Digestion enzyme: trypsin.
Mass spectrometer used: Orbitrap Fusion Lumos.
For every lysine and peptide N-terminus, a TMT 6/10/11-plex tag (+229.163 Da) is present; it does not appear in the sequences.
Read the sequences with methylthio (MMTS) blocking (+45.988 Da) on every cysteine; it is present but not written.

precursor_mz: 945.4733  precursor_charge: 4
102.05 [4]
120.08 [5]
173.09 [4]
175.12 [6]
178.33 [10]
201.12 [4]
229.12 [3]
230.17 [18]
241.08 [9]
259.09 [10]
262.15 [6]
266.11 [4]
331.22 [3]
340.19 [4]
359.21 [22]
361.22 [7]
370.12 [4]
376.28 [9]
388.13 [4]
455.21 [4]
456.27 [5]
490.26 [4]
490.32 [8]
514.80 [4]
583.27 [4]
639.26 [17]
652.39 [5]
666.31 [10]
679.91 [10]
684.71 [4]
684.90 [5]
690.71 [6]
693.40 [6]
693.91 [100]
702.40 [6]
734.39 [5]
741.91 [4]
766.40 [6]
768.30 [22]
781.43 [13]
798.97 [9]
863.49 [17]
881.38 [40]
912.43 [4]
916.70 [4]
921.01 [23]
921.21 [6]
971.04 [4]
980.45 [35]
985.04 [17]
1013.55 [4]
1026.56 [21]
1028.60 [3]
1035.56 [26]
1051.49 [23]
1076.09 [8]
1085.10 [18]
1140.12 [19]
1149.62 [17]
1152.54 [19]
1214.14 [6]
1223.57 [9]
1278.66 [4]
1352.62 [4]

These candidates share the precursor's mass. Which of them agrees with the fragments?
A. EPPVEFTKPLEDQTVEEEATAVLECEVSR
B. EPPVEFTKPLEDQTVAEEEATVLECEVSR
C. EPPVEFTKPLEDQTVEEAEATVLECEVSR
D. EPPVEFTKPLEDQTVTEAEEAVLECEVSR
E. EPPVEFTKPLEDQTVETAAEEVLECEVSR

Candidate A. The number of matched b and y ions is 26 for A, 20 for B, 23 for C, 20 for D and 20 for E.

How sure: 99%
Assigned peaks:
102.05	imm. E
120.08	imm. F
173.09	internal-AT
175.12	y1
201.12	internal-TV
229.12	internal-VE
230.17	cleaved tag
241.08	internal-EE-H2O
259.09	internal-EE
262.15	y2
331.22	a1
340.19	internal-PLE
359.21	b1
361.22	y3
370.12	internal-EEE-H2O
388.13	internal-EEE
455.21	internal-PLED
456.27	b2
490.26	y4
583.27	internal-PLEDQ
639.26	y5
652.39	b4
684.90	b8-H2O^2
693.91	b8^2
768.30	y6
781.43	b5
798.97	b10^2
863.49	b11^2
881.38	y7
921.01	b12^2
980.45	y8
985.04	b13^2
1026.56	b14-H2O^2
1035.56	b14^2
1051.49	y9
1076.09	b15-H2O^2
1085.10	b15^2
1149.62	b16^2
1152.54	y10
1214.14	b17^2
1223.57	y11
1278.66	b18^2
1352.62	y12